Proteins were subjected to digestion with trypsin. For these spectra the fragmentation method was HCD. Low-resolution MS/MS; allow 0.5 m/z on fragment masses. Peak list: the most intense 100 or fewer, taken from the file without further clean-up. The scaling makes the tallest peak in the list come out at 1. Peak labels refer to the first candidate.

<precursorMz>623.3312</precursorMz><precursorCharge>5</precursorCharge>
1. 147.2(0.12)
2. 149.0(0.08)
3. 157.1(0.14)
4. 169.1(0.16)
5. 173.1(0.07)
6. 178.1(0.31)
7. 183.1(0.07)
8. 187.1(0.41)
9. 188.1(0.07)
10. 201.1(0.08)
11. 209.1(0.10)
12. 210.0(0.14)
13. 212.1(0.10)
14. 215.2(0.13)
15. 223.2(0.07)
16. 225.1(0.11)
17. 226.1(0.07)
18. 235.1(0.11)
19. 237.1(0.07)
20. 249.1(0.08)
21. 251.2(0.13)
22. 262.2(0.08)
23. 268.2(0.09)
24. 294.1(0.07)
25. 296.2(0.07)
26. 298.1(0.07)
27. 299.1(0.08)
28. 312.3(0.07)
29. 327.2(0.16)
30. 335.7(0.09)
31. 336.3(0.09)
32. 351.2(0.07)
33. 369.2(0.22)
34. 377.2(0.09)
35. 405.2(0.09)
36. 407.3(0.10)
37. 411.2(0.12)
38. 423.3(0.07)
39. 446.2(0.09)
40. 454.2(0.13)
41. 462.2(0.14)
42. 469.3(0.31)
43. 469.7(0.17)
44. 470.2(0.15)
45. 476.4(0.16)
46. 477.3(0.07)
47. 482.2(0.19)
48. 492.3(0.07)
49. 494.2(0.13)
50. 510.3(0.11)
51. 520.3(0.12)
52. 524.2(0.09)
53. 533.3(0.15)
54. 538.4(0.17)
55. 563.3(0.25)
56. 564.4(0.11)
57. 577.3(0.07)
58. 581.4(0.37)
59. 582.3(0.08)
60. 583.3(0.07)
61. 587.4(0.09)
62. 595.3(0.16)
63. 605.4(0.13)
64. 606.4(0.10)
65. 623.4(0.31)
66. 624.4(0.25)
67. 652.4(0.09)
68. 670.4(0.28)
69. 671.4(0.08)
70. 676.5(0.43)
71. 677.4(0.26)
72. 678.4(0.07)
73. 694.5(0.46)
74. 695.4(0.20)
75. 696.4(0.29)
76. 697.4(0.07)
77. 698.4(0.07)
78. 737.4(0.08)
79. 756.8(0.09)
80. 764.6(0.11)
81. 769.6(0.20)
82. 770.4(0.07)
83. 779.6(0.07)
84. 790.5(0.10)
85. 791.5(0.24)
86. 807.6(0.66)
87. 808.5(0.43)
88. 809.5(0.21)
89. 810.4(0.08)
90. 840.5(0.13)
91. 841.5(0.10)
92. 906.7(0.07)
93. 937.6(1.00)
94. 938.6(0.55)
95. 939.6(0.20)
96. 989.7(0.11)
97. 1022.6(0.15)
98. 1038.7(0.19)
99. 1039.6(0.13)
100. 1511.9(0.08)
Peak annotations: 147.2 is y1, 262.2 is y2, 462.2 is y4, 533.3 is y5, 670.4 is y6, 335.7 is y6²⁺, 769.6 is y7, 840.5 is y8, 937.6 is y9, 469.3 is y9²⁺, 1038.7 is y10, 1511.9 is y14, 157.1 is b1, 494.2 is b4, 581.4 is b5, 694.5 is b6, 807.6 is b7, 906.7 is b8, 605.4 is b16³⁺, 476.4 is b4-H2O, 563.3 is b5-H2O, 779.6 is a7, 676.5 is b12²⁺ or b6-H2O, 989.7 is b9-H2O or b27³⁺, 477.3 is b4-H2O iso1, 564.4 is b5-H2O iso1, 582.3 is b5 iso1, 671.4 is y6 iso1, 695.4 is b6 iso1, 770.4 is y7 iso1, 808.5 is b7 iso1, 938.6 is y9 iso1, 1039.6 is y10 iso1
Suggested sequence: (carb)-LLSHSLLVTLAC(cam)HLPNDFTPAVHASLDK
Probability correct: 0.90
Calculated mass: 3111.6175 Da
Error: +0.7 ppm
Share of listed intensity explained: 47%
Neutral mass: 3111.620 Da
Order taken from the database: L2-H4, T9-L14, P15-N16, D17-F18, S25-L26